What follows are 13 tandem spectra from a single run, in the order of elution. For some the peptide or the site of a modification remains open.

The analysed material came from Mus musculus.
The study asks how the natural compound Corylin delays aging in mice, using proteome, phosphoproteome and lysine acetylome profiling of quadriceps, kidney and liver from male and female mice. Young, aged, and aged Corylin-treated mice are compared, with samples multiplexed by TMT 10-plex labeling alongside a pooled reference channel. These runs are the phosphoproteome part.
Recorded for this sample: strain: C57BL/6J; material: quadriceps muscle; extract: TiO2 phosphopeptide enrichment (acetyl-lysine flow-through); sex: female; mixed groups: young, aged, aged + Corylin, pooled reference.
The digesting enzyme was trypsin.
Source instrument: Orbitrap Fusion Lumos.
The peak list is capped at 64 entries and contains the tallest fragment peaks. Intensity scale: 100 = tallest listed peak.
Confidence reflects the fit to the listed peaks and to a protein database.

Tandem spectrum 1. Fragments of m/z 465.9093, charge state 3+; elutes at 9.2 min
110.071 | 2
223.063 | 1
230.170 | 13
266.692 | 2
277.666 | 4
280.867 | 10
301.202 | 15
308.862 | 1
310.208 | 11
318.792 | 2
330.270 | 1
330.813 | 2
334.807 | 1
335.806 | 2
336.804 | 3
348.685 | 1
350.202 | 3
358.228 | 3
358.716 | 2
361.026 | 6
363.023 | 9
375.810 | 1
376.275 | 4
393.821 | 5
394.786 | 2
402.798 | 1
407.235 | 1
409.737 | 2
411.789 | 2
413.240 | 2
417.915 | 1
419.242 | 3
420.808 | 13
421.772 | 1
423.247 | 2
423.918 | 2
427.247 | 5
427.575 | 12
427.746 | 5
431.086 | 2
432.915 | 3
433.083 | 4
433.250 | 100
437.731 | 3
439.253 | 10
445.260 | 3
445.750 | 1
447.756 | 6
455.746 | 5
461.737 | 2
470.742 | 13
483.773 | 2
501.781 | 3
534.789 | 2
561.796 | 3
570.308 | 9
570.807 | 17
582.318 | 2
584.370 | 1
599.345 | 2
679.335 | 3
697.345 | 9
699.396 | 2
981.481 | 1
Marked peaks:
| m/z | ion |
|---|---|
| 433.250 | parent-H3PO4^3 |
| 301.202 | y3-H3PO4^2 |
| 230.170 | cleaved tag |
| 697.345 | b4 |
| 427.247 | b2-H2O |
| 376.275 | y1 |
| 679.335 | b4-H2O |
| 445.260 | b2 |
| 358.228 | b1 |
| 358.716 | y4-H3PO4^2 |
| 110.071 | imm(H) |
| 461.737 | b6-H3PO4^2 |
| 266.692 | y2^2 |
| 582.318 | b3 |
Peptide call: [+229.1629]-QSHDS[+79.9663]RK[+229.1629] (85%)
Elemental formula: C49[13C]8H97N16[15N]2O20P
Share of listed intensity explained: 45%
Cleavages seen: 6 of 6

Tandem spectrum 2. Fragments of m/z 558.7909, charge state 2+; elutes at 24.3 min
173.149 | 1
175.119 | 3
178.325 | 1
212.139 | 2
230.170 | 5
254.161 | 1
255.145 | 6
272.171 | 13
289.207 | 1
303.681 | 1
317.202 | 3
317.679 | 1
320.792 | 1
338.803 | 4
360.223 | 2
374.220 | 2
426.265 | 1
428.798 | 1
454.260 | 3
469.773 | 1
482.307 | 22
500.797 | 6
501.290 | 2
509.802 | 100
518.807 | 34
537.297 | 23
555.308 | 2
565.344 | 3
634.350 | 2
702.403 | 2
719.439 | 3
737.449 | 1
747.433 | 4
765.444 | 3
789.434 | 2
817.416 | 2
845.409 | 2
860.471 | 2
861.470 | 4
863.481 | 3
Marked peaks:
| m/z | ion |
|---|---|
| 509.802 | parent-H3PO4^2 |
| 537.297 | b3-H3PO4 |
| 482.307 | y4 |
| 272.171 | y2 |
| 255.145 | y2-NH3 |
| 230.170 | cleaved tag |
| 747.433 | b5-H3PO4 |
| 175.119 | y1 |
| 317.202 | b1 |
| 565.344 | y5-H3PO4 |
| 454.260 | b2 |
| 634.350 | b4-H3PO4 |
| 845.409 | b5 |
| 374.220 | b5-H3PO4^2 |
| 702.403 | y6-H3PO4 |
| 817.416 | a5 |
| 426.265 | a2 |
| 317.679 | b4-H3PO4^2 |
| 254.161 | y2-H2O |
| 289.207 | a1 |
Peptide call: [+229.1629]-SHT[+79.9663]PIPR (95%)
Elemental formula: C43[13C]4H79N13[15N]O15P
Share of listed intensity explained: 73%
Cleavages seen: 5 of 6
From protein: Myozenin-3 (Myoz3, Q8R4E4)

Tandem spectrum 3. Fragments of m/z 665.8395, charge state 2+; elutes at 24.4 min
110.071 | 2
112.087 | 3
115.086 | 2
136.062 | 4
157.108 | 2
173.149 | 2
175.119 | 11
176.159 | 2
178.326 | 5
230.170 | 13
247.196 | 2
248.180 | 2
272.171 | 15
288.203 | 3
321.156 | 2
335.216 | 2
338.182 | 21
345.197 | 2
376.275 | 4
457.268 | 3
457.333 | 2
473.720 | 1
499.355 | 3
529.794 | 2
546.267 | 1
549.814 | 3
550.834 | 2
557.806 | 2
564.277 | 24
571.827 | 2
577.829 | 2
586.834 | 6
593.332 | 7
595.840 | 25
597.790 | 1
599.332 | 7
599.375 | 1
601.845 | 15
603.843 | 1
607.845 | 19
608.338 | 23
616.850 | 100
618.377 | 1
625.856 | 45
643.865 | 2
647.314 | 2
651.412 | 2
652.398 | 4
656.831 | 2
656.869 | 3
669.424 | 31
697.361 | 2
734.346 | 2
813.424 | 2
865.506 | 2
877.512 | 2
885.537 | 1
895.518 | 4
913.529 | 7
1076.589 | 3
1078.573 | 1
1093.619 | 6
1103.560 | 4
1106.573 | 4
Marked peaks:
| m/z | ion |
|---|---|
| 616.850 | parent-H3PO4^2 |
| 669.424 | b4-H3PO4 |
| 564.277 | y4 |
| 338.182 | y2 |
| 230.170 | cleaved tag |
| 175.119 | y1 |
| 895.518 | b6-H3PO4 |
| 499.355 | b2 |
| 112.087 | imm(R-NH3) |
| 656.831 | parent-H2O^2 |
| 335.216 | b4-H3PO4^2 |
| 529.794 | b7-H3PO4^2 |
| 321.156 | y2-NH3 |
| 157.108 | y1-H2O |
| 647.314 | y5-H3PO4 |
| 734.346 | y6-H3PO4 |
| 546.267 | y4-H2O |
Peptide call: [+229.1629]-LRST[+79.9663]PEYR (65%)

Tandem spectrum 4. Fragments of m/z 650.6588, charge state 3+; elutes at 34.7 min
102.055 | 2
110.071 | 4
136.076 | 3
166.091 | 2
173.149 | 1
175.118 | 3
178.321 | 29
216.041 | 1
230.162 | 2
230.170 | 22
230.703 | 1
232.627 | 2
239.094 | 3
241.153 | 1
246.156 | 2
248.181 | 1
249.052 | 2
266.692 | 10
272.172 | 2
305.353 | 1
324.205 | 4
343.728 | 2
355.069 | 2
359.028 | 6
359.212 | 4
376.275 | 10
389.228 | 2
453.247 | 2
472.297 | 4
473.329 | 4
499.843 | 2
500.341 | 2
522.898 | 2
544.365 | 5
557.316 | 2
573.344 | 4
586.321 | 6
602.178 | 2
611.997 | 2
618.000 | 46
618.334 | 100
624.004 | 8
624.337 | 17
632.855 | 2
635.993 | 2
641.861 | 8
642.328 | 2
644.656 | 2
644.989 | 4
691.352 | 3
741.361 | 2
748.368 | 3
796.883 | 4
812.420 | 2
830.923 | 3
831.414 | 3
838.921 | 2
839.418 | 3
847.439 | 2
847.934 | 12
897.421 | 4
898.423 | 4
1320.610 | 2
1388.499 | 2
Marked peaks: no ion series assigned
Peptide call: no peptide assigned

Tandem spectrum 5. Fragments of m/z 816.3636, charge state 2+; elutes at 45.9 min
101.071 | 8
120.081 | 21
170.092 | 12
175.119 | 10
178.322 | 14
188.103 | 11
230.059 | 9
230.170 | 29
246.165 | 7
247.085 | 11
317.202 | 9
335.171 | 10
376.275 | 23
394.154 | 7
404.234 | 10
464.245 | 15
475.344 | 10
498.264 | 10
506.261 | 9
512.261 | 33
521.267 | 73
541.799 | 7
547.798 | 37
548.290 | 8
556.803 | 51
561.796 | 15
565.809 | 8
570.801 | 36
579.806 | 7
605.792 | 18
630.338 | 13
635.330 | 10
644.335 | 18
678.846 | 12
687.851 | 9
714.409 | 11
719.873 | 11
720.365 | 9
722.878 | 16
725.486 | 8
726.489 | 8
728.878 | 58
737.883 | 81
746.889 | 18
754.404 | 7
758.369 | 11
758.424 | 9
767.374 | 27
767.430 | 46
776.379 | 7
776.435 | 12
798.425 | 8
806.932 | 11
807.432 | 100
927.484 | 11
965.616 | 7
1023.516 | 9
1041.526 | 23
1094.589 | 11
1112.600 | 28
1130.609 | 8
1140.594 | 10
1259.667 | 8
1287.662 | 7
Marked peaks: no ion series assigned
Peptide call: no confident match

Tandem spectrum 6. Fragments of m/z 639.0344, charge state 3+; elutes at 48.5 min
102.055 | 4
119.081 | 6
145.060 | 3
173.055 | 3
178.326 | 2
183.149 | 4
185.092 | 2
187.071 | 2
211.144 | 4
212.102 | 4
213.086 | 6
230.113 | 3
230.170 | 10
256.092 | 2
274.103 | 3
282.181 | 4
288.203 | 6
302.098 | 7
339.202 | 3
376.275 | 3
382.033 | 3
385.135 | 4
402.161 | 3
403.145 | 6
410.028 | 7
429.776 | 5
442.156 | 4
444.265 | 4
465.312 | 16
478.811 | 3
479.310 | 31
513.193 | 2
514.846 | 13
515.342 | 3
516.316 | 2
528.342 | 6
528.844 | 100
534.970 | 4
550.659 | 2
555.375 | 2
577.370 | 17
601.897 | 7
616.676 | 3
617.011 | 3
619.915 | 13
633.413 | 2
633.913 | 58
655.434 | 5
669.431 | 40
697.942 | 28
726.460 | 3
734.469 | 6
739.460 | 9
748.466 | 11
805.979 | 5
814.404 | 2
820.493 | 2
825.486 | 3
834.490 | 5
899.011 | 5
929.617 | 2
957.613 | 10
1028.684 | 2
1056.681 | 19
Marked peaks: no ion series assigned
Peptide call: unassigned

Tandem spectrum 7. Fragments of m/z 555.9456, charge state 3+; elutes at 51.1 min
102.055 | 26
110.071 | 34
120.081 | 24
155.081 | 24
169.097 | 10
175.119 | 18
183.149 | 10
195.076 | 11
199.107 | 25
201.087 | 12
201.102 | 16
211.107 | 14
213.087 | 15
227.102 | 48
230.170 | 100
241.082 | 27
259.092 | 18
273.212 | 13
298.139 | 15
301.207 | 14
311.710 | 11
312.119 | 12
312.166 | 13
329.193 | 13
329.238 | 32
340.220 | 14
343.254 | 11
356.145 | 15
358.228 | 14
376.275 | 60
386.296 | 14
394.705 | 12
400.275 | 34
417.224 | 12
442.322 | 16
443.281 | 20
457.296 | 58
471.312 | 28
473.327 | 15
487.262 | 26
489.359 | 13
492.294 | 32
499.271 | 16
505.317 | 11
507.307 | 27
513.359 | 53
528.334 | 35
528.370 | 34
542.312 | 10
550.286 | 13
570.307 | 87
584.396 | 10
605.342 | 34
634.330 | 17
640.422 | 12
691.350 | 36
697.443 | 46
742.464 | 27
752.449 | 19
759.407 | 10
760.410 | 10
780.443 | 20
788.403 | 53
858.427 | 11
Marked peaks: no ion series assigned
Peptide call: not identified

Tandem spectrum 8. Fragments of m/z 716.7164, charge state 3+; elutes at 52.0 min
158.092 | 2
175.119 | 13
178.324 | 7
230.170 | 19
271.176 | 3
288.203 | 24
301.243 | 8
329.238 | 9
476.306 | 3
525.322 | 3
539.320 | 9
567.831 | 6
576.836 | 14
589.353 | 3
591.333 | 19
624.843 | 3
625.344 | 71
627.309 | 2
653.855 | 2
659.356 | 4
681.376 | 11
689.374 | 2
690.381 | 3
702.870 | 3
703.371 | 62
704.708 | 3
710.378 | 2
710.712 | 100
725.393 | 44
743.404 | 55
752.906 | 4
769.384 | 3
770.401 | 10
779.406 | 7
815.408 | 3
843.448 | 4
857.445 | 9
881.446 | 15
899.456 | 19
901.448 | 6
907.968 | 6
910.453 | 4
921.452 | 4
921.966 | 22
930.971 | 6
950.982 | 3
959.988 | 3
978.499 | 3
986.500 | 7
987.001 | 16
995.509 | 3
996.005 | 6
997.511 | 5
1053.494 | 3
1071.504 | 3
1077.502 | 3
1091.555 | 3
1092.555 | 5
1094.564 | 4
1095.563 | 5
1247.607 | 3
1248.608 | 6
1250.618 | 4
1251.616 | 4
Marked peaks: no ion series assigned
Peptide call: unassigned

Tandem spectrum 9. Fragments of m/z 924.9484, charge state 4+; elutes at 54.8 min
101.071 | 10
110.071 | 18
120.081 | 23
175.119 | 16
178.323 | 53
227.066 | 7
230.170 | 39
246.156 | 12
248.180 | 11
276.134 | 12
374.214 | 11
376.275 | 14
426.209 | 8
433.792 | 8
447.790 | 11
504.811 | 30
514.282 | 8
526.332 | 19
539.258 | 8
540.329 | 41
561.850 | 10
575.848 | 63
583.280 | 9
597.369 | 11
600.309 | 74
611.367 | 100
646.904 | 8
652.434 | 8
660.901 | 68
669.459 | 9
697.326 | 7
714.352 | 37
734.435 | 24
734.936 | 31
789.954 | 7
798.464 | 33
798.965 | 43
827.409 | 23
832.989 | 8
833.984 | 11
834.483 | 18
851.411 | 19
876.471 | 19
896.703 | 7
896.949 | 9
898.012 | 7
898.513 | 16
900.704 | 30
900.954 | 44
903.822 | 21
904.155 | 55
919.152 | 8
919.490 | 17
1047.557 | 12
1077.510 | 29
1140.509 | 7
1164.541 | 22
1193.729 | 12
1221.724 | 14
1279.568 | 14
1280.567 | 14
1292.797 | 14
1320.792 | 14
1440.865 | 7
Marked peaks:
| m/z | ion |
|---|---|
| 611.367 | b10^2 |
| 600.309 | y5 |
| 660.901 | b11^2 |
| 575.848 | b9^2 |
| 798.965 | b13^2 isotope |
| 540.329 | b8^2 |
| 230.170 | cleaved tag |
| 714.352 | y6 |
| 798.464 | b13^2 |
| 734.936 | b12^2 isotope |
| 504.811 | b7^2 |
| 734.435 | b12^2 |
| 120.081 | imm(F) |
| 851.411 | y7 |
| 110.071 | imm(H) |
| 834.483 | b14^2 isotope |
| 175.119 | y1 |
| 898.513 | b15^2 isotope |
| 1221.724 | b10 |
| 1320.792 | b11 |
| 1292.797 | a11 |
| 246.156 | y2 |
| 1193.729 | a10 |
| 276.134 | FQ internal |
| 374.214 | y3 |
| 833.984 | b14^2 |
| 447.790 | b6^2 |
| 101.071 | imm(Q) |
| 583.280 | y5-NH3 |
| 669.459 | b4 |
| 652.434 | b4-NH3 |
| 426.209 | y7^2 |
| 789.954 | b13-NH3^2 |
| 898.012 | b15^2 |
| 697.326 | y6-NH3 |
Peptide call: [+229.1629]-RLLGPQNAAAVFQAQNS[+79.9663]DVQDSPQHNPEQAR with an M+1 precursor (90%)
Elemental formula: C150[13C]4H245N49[15N]O54P
Share of listed intensity explained: 63%
Cleavages seen: 17 of 30

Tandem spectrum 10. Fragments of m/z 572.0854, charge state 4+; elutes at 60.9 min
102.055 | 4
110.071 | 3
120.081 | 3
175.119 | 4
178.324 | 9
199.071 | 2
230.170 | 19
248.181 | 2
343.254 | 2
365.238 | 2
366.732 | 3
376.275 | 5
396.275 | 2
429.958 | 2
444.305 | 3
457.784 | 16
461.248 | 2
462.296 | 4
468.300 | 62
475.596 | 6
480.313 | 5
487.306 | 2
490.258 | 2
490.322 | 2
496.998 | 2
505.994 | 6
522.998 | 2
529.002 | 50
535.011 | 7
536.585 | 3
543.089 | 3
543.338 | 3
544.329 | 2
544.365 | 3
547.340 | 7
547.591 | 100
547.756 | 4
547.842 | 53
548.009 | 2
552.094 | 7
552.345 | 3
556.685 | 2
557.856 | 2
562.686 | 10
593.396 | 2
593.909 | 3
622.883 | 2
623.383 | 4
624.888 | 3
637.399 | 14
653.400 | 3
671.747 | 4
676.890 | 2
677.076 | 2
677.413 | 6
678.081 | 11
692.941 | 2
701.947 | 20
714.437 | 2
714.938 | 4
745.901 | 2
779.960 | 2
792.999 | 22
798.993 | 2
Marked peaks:
| m/z | ion |
|---|---|
| 547.591 | parent-H3PO4^4 |
| 547.842 | parent-H3PO4^4 isotope |
| 230.170 | cleaved tag |
| 457.784 | y6-H3PO4^2 |
| 637.399 | b7^2 |
| 175.119 | y1 |
| 102.055 | imm(E) |
| 366.732 | y4^2 |
| 120.081 | imm(F) |
| 714.437 | y4-H2O |
| 490.322 | b2 |
| 798.993 | y10-H3PO4^2 |
Peptide call: [+229.1629]-FLTPLK[+229.1629]DVT[+79.9663]AK[+229.1629]ER (35%)

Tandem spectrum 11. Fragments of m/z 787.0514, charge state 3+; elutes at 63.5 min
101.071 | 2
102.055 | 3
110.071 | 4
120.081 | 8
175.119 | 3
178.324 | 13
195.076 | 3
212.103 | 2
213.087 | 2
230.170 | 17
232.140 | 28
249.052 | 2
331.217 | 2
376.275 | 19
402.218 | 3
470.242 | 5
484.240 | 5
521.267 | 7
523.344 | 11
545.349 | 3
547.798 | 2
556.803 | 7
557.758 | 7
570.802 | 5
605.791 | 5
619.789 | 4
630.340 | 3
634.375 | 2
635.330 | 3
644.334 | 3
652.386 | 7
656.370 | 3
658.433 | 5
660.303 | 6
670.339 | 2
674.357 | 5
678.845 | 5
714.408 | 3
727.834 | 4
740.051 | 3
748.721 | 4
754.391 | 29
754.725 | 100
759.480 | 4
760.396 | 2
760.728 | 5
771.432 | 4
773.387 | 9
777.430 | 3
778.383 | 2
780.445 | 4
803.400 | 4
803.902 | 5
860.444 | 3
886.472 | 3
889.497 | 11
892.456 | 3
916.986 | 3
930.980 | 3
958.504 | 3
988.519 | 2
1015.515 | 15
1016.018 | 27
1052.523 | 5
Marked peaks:
| m/z | ion |
|---|---|
| 754.391 | parent-H3PO4^3 |
| 232.140 | y2 |
| 230.170 | cleaved tag |
| 1015.515 | b7 |
| 773.387 | b5 |
| 120.081 | imm(F) |
| 660.303 | b4 |
| 803.902 | b12^2 isotope |
| 803.400 | b12^2 |
| 175.119 | y1 |
| 402.218 | b2 |
| 102.055 | imm(E) |
| 886.472 | b6 |
| 656.370 | y6-H3PO4 |
Peptide call: [+229.1629]-GDEEIIETGRFEILT[+79.9663]DGR (90%)
Elemental formula: C95[13C]4H161N25[15N]O38P
Share of listed intensity explained: 28%
Cleavages seen: 8 of 17
From protein: Titin (Ttn, A2ASS6)

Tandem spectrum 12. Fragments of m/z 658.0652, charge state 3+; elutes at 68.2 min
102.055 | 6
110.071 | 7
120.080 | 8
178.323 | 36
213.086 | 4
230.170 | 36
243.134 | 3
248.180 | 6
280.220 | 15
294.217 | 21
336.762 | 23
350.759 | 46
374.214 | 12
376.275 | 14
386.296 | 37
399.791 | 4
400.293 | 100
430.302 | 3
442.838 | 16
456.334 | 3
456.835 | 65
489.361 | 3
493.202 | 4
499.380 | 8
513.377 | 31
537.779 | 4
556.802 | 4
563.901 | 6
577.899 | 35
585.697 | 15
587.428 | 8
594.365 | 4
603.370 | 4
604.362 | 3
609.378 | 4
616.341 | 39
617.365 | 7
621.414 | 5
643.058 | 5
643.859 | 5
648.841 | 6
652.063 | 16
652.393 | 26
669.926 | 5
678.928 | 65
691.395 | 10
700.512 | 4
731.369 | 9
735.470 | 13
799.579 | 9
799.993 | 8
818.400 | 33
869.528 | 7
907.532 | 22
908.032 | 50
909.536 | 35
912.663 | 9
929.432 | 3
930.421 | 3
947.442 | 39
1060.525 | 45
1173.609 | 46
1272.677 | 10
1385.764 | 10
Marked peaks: no ion series assigned
Peptide call: no reliable match

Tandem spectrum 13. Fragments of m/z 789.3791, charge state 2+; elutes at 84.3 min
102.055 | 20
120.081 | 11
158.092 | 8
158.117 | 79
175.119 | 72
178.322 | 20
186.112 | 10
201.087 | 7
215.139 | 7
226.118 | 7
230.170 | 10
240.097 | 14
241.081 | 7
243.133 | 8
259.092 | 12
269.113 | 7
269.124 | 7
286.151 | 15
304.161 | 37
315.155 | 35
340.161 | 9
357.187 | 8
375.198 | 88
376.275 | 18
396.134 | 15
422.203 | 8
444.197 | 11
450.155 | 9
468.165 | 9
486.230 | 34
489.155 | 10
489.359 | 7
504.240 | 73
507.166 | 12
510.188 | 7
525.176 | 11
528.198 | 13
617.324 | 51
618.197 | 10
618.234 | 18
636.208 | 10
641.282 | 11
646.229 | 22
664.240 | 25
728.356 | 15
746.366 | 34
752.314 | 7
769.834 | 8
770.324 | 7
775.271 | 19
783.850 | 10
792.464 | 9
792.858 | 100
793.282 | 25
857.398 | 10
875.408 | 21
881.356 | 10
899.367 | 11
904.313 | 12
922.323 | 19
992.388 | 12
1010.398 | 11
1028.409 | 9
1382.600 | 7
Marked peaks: no ion series assigned
Peptide call: not identified